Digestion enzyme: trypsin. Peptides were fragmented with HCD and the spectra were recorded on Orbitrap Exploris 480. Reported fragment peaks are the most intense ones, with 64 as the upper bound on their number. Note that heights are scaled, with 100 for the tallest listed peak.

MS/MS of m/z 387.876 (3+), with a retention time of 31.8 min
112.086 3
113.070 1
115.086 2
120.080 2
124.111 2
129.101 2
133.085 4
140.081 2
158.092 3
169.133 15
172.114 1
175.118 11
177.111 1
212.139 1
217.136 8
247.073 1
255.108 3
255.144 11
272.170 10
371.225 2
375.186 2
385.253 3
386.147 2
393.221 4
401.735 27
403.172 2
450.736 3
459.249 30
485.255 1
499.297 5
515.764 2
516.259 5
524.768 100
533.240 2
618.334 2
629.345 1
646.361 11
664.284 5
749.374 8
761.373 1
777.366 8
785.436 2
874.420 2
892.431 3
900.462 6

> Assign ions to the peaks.
y1: 175.118
y2: 272.170
y3: 385.253
y4: 499.297
y5: 646.361
y6++: 401.735
y7++: 459.249
y8++: 524.768
b4: 516.259
b6: 777.366
y1-NH3: 158.092
y2-NH3: 255.144
y6-NH3: 785.436
y6-NH3++: 393.221
y7-NH3: 900.462
y7-NH3++: 450.736
y8-H2O++: 515.764
b8-H2O++: 485.255
a2: 217.136
a6: 749.374
MD internal: 247.073
MDR internal: 403.172
DRFN internal: 533.240
immonium R-NH3: 112.086
immonium F: 120.080

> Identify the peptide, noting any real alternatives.
IMDRFNLPR
Confidence: 99%